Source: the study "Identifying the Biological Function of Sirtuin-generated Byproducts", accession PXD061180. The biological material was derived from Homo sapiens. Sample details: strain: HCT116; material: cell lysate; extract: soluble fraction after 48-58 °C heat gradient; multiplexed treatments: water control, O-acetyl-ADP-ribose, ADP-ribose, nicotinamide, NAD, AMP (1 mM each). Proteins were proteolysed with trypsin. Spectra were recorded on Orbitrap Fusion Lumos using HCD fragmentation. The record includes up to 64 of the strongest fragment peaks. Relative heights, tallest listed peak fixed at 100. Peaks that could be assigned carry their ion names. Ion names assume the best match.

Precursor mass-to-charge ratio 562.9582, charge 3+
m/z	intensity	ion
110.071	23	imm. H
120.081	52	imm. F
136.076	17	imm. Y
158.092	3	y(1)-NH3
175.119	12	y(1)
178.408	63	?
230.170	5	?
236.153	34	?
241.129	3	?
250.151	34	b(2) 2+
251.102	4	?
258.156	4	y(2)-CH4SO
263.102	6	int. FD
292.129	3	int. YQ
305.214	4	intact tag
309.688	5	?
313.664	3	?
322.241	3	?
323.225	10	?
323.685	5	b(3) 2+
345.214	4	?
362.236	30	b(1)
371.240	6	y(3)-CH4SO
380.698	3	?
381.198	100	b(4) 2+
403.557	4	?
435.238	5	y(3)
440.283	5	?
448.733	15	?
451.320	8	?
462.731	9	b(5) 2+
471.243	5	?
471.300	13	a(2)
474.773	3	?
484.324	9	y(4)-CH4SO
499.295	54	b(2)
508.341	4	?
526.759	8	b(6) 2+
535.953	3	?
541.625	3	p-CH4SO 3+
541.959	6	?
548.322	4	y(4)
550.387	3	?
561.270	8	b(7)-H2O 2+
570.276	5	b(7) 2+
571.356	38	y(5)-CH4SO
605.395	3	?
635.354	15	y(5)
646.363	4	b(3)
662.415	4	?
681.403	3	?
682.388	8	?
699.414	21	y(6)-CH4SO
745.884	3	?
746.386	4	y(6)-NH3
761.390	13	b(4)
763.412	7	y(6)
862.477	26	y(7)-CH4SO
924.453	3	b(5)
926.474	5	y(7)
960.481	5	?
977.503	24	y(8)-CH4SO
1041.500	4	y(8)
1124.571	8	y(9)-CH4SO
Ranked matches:
1. [+304.2071]-GHFDYQSLLM[+15.9949]R (prob. 0.99)
Modified residues: a TMTpro tag on the N-terminus and oxidation on M10
Precursor error: +0.4 ppm
Intensity explained: 73%
Cleavages seen: 9 of 10
Protein's organism: Homo sapiens